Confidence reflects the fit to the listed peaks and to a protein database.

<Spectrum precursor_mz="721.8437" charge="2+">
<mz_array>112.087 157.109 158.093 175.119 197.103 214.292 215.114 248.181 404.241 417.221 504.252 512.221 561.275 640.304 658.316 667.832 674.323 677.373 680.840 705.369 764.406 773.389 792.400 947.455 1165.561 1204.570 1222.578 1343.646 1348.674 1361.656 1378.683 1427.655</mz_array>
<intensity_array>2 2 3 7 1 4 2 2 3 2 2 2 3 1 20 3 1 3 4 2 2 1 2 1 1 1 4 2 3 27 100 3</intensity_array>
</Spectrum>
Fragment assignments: 175.119 -> y1 | 1222.578 -> y14-CH4SO | 677.373 -> a7 | 158.093 -> y1-NH3 | 112.087 -> Imm-R-NH3 | 215.114 -> y2-NH3 | 417.221 -> y5 | 764.406 -> a8 | 705.369 -> b7 | 157.109 -> y1-H2O | 792.400 -> b8 | 504.252 -> y6 | 1204.570 -> b14-CH4SO | 674.323 -> y8-CH4SO | 773.389 -> y9-CH4SO | 947.455 -> y11-CH4SO | 197.103 -> b2-NH3 | 1165.561 -> y13-CH4SO
Match: RGAFSSVSM[+15.9949]SGGAGR (confidence 90%)
Chemical formula: C57H95N21O21S
Monoisotopic mass: 1441.6732 Da
Explained intensity: 18%
Source protein: Keratin, type II cytoskeletal 4 (KRT4, P19013)
Neutral mass: 1441.673 Da
Order not shown by the fragments: R1-V7, G11-G14

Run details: The specimen is from Homo sapiens. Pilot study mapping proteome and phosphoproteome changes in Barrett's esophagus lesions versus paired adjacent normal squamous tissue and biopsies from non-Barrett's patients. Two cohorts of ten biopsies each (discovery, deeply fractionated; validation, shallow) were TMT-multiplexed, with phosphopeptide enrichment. Recorded for this sample: material: esophageal biopsy; multiplexed: Barrett's esophagus, paired adjacent normal and non-Barrett's control biopsies. Proteins were proteolysed with trypsin. MS used: Q Exactive HF-X. Where isotope peaks gave a fragment's charge, it was converted to its singly charged m/z.